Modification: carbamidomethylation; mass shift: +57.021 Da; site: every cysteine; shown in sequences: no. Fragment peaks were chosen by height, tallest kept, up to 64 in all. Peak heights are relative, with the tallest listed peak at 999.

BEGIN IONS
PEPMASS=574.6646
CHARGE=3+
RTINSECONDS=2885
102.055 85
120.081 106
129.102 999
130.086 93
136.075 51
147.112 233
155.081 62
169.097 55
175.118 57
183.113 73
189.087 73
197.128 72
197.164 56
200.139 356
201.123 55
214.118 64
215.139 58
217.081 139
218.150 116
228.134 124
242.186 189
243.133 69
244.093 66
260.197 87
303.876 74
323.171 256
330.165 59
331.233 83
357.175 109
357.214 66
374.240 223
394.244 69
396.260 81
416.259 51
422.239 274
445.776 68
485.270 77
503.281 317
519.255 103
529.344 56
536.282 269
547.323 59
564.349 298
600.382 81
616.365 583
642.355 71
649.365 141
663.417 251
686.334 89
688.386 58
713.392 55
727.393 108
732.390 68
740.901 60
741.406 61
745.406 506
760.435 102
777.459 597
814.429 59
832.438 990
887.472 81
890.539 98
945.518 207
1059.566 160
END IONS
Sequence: KLPGPAVNLSEIQ(deam)NIK (98%)
Molecular formula: C77H132N20O24 | Calculated monoisotopic mass: 1720.9723 Da | Explained intensity: 86% | Bond coverage: 12 of 15 | From protein: Small muscular protein (SMPX, Q9UHP9) | Protein positions: 62-77 | Precursor neutral mass: 1720.972 Da | Order taken from the database: K1-L2, P3-G4, P5-A6
Fragment assignments: 147.112 y(1), 260.197 y(2), 374.240 y(3), 503.281 y(4), 616.365 y(5), 745.406 y(6), 832.438 y(7), 945.518 y(8), 1059.566 y(9), 740.901 y(14)²⁺, 242.186 b(2), 396.260 b(4), 564.349 b(6), 663.417 b(7), 777.459 b(8), 890.539 b(9), 445.776 b(9)²⁺, 129.102 y(1)-H2O, 130.086 y(1)-NH3, 357.214 y(3)-NH3, 485.270 y(4)-H2O, 727.393 y(6)-H2O, 814.429 y(7)-H2O, 732.390 y(14)-NH3²⁺, 547.323 b(6)-NH3, 760.435 b(8)-NH3, 155.081 int. PG, 169.097 int. PA, 183.113 int. LS-H2O, 189.087 int. SE-CO, 200.139 int. NL-CO, 201.123 int. LS, 214.118 int. VN, 215.139 int. EI-CO, 217.081 int. SE, 228.134 int. NL, 243.133 int. EI, 244.093 int. Q(deam)N, 323.171 int. PGPA, 330.165 int. LSE, 357.175 int. IQ(deam)N, 422.239 int. PGPAV, 536.282 int. PGPAVN, 102.055 E immonium, 741.406 y(14)²⁺+i

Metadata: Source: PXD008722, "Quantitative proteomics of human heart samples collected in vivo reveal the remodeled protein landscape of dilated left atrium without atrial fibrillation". Sample: Homo sapiens. Conditions of this sample: material: right atrium biopsy; clinical group: mitral valve regurgitation; fraction: 8. Protein cleavage by trypsin. MS2 spectra: HCD, acquired on Q Exactive.